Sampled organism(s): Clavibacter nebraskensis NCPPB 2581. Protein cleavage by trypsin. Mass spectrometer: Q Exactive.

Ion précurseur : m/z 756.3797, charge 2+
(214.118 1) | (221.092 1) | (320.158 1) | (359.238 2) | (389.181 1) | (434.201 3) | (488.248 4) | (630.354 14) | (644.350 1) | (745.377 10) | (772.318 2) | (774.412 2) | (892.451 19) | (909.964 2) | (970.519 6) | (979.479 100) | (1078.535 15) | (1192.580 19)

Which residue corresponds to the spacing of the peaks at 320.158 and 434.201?
Gap 114.043: asparagine (N), residue mass 114.043.

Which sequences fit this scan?
1) YGVNVSFDGVDIAR 99%

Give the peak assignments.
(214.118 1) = int(VN) | (221.092 1) = b2 | (320.158 1) = b3 | (359.238 2) = y3 | (389.181 1) = none | (434.201 3) = b4 | (488.248 4) = none | (630.354 14) = y6 | (644.350 1) = none | (745.377 10) = y7 | (772.318 2) = none | (774.412 2) = none | (892.451 19) = y8 | (909.964 2) = none | (970.519 6) = none | (979.479 100) = y9 | (1078.535 15) = y10 | (1192.580 19) = y11

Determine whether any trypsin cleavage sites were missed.
None.

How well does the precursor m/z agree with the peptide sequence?
The mass error is +2.1 ppm, as the calculated m/z is 756.3781.

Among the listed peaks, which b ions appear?
b2, b3 and b4.